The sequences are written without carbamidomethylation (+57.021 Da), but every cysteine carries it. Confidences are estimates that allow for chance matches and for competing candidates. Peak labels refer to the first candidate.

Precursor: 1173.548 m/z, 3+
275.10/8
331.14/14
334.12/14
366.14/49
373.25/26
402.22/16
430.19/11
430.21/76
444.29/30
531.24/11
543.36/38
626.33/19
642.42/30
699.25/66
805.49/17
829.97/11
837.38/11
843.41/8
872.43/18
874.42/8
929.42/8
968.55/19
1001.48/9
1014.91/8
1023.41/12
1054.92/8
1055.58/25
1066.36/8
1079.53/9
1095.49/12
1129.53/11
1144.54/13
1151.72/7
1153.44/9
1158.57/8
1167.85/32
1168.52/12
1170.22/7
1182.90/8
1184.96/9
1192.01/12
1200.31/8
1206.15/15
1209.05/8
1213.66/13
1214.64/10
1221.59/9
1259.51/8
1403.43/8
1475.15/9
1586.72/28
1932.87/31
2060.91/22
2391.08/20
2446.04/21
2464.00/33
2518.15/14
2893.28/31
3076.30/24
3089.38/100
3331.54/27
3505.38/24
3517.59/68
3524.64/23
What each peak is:
373.25	y3 +VVR
444.29	y4 +A
543.36	y5 +V
642.42	y6 +V
805.49	y7 +Y
968.55	y8 +Y
1055.58	y9 +S
1213.66	y11 +AS
843.41	y16^2
1932.87	y18 +SC
2060.91	y19 +Q
2518.15	y23
2893.28	y26 +M[Oxidation]VE
3089.38	y28 +PV
331.14	b3 +CGL
430.21	b4 +V
626.33	b6 +PV
872.43	b8 +M[Oxidation]V
1001.48	b9 +E
1129.53	b10 +Q
1586.72	b14
2464.00	b23
2446.04	b23-H2O
1167.85	prec-NH3^3
What it could be: {"CGLVPVM[Oxidation]VEQSNQQSCNDGGEASSYYVVAVVR": "strong, 90%"}
Calculated monoisotopic mass: 3517.5912 Da
Explained intensity: 52%
Bond coverage: 17 of 31
Measured neutral mass: 3517.622 Da
Order not fixed by the main ion series: C1-L3, P5-V6, M7-V8, S11-Q13, S15-C16, N17-E21, A22-S23, V30-R32

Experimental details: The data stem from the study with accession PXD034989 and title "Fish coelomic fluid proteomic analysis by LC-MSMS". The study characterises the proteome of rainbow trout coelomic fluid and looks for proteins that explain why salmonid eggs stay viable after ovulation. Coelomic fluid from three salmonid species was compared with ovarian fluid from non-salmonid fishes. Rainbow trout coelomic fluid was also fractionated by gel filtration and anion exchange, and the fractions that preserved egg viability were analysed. The protein sample was treated with trypsin for digestion. Recorded on timsTOF Pro.